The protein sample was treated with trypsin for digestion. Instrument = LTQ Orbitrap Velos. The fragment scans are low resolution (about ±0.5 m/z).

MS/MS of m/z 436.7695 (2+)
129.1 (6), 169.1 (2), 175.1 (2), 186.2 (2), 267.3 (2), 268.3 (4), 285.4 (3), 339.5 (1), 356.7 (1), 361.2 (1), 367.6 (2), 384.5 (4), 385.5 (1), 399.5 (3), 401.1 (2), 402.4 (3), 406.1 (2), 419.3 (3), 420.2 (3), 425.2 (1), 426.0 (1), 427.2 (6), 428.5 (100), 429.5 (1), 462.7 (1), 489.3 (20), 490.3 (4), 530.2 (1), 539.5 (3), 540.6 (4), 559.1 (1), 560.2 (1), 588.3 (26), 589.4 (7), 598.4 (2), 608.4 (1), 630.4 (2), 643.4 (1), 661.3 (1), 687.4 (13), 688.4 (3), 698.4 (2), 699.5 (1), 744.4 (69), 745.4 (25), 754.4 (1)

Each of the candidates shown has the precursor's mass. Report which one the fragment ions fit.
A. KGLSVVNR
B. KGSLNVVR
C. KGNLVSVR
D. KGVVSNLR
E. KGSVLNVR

Result: D, KGVVSNLR. The b and y ion matches total 5 for A, 5 for B, 6 for C, 10 for D and 5 for E.

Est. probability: 0.99
Assigned peaks:
b2-NH3	169.1
y1	175.1
y3	402.4
y4	489.3
y4 isotope	490.3
y5	588.3
y5 isotope	589.4
y6	687.4
y6 isotope	688.4
b7	698.4
b7 isotope	699.5
y7	744.4
y7 isotope	745.4